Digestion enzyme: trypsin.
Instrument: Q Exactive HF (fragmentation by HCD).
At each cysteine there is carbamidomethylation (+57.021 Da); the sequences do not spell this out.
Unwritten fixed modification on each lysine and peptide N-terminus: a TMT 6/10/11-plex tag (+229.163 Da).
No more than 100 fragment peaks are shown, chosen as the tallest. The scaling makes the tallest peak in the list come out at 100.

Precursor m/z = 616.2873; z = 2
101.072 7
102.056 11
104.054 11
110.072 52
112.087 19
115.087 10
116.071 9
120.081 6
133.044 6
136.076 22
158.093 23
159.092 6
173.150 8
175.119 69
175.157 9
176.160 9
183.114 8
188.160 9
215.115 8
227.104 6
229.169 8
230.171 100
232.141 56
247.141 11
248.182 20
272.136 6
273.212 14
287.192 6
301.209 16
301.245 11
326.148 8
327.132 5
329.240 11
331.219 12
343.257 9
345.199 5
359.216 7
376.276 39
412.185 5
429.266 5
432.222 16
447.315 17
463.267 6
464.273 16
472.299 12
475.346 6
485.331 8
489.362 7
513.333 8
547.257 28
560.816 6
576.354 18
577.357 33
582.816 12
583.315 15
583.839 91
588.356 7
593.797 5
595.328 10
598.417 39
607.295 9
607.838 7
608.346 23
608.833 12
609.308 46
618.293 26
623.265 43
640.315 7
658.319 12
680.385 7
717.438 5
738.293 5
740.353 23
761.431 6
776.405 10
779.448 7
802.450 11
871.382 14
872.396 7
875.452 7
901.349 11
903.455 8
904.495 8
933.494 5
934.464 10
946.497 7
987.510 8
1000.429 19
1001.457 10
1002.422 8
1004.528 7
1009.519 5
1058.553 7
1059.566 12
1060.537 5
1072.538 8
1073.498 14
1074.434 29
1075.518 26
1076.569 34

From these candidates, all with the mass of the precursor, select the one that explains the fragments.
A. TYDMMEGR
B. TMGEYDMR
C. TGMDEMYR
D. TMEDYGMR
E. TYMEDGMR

TYDMMEGR, candidate A.

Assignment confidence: secure, 99%
What each peak is: whole tag (230.171), y1 (175.119), y2 (232.141), b3 (609.308), y5 (623.265), b4 (740.353), y1-NH3 (158.093), Imm-Y (136.076), b6 (1000.429), Imm-R-NH3 (112.087), b5 (871.382), b1 (331.219), Imm-M (104.054), Imm-E (102.056), y7 (901.349), y2-NH3 (215.115), y6 (738.293)